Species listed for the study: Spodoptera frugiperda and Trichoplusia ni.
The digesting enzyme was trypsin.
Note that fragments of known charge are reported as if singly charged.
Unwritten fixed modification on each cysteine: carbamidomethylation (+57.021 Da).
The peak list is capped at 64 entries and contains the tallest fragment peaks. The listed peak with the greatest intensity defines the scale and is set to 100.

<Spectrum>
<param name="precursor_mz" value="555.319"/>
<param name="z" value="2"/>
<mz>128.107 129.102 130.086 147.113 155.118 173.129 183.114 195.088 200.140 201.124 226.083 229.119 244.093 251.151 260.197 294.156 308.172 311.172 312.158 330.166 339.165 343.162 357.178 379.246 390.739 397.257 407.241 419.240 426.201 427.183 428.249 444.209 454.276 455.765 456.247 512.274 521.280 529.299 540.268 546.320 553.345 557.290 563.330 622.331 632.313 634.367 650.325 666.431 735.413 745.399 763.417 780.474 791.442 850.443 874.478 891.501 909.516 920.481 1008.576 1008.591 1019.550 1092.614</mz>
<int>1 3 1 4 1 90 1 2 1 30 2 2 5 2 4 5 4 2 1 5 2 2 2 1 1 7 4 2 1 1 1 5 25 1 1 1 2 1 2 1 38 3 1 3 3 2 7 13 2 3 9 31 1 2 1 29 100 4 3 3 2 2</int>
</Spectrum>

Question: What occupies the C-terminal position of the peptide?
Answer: Lysine (K)

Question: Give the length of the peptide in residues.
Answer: Its length is 10 residues.

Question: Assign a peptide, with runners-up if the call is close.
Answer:
1. TVENIVGHLK (high, 99%)

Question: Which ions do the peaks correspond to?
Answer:
147.113: y1
260.197: y2
397.257: y3
454.276: y4
553.345: y5
666.431: y6
780.474: y7
390.739: y7^2+
909.516: y8
1008.591: y9
201.124: b2
330.166: b3
444.209: b4
557.290: b5
850.443: b8
129.102: y1-H2O
130.086: y1-NH3
379.246: y3-H2O
891.501: y8-H2O
183.114: b2-H2O
312.158: b3-H2O
426.201: b4-H2O
427.183: b4-NH3
540.268: b5-NH3
173.129: a2
529.299: a5
546.320: precursor-H2O^2+
195.088: GH internal
226.083: EN-H2O internal
229.119: VE internal
244.093: EN internal
251.151: HL internal
294.156: VGH internal
308.172: GHL internal
339.165: ENI-H2O internal
343.162: VEN internal
357.178: ENI internal
407.241: IVGH internal
456.247: VENI internal